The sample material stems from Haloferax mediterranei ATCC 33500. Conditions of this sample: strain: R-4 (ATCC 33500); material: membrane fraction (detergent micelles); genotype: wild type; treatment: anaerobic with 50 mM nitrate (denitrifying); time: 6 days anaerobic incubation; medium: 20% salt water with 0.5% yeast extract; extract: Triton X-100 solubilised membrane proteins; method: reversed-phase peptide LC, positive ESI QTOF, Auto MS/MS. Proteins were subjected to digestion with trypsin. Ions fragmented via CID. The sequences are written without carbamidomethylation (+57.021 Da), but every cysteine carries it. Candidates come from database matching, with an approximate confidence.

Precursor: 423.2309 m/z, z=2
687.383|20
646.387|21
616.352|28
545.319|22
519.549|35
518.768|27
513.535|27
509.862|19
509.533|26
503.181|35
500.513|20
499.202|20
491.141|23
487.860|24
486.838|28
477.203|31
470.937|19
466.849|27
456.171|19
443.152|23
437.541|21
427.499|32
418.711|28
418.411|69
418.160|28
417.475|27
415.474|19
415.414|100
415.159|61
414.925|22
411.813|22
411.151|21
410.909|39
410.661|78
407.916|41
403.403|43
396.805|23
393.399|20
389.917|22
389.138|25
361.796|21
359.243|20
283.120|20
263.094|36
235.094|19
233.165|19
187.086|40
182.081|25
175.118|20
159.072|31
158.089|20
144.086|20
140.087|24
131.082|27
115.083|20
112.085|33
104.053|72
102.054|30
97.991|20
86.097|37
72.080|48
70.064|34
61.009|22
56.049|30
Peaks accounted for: y1 +R (175.118), y3 +AL (359.243), y4 +W (545.319), y5 +A (616.352), y6 +A (687.383), y1-NH3 (158.089), a2 (131.082), immonium L/I (86.097), immonium R-NH3 (112.085)
Match: ASAAWALR
Match confidence: 90%
Modified residues: none; From protein: HEAT repeat domain-containing protein (HFX_1018, I3R3C6); Neutral mass: 844.447 Da